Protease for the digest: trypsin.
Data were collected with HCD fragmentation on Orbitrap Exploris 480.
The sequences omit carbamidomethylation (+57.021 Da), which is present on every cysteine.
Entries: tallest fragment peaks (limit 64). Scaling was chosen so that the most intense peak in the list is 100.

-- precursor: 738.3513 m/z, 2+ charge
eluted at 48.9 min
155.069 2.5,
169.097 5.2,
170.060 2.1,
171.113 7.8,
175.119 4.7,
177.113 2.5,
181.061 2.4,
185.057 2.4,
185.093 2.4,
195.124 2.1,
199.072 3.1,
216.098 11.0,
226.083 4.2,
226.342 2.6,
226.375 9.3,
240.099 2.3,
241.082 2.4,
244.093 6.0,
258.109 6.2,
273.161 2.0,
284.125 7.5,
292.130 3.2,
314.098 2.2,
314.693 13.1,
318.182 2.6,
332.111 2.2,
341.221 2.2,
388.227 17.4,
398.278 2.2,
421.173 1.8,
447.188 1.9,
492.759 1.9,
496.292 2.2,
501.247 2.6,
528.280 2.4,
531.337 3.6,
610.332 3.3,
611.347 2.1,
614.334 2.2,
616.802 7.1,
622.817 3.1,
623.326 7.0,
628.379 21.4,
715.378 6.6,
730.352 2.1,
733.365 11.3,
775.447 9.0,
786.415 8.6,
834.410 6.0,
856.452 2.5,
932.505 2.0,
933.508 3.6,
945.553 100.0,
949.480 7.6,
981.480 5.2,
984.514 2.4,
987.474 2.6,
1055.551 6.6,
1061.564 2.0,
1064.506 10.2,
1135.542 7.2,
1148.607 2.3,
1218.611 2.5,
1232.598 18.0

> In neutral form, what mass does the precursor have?
Result 1474.688 Da; calc: (m/z − 1.00728) × 2.

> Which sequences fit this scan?
NEPADYATLYYR (fairly confident, 90%)

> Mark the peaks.
175.12 y1+ +R | 501.25 y3+ +YY | 614.33 y4+ +L | 715.38 y5+ +T | 786.42 y6+ +A | 949.48 y7+ +Y | 1064.51 y8+ +D | 1135.54 y9+ +A | 1232.60 y10+ +P | 616.80 y10++ | 244.09 b2+ +NE | 226.08 b2-H2O+ | 216.10 a2+ | 284.13 internal-PAD | 421.17 internal-ADYA | 447.19 internal-PADY

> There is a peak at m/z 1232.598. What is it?
m/z 1232.598: y10+, the last 10 residues (PADYATLYYR), charge 1+.

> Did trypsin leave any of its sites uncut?
No, none.

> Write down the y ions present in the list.
y1, y3, y4, y5, y6, y7, y8, y9 and y10.

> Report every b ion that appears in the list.
b2.